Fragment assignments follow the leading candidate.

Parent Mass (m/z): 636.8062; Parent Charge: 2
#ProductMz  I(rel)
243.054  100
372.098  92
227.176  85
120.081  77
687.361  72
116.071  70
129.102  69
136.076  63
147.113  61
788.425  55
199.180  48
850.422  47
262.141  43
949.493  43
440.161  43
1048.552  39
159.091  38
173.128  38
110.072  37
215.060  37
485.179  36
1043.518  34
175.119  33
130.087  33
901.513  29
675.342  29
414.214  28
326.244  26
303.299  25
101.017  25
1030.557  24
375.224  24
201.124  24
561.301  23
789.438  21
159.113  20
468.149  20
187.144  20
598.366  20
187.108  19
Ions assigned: y1 = 147.113 | y2 = 262.141 | y4 = 561.301 | y5 = 675.342 | y1-H2O = 129.102 | y1-NH3 = 130.087 | internal NIW = 414.214 | H immonium = 110.072 | F immonium = 120.081 | W immonium = 159.091
Suggested sequence: TDPFHNIWDK
Certainty: likely
Next best: none

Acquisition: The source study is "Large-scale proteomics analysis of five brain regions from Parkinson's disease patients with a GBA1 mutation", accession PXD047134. Sample organism: Homo sapiens. Sample details: material: brain tissue; clinical group: control. Proteins were cut into peptides with trypsin. The instrument in this experiment was Q Exactive HF; ions were fragmented by HCD.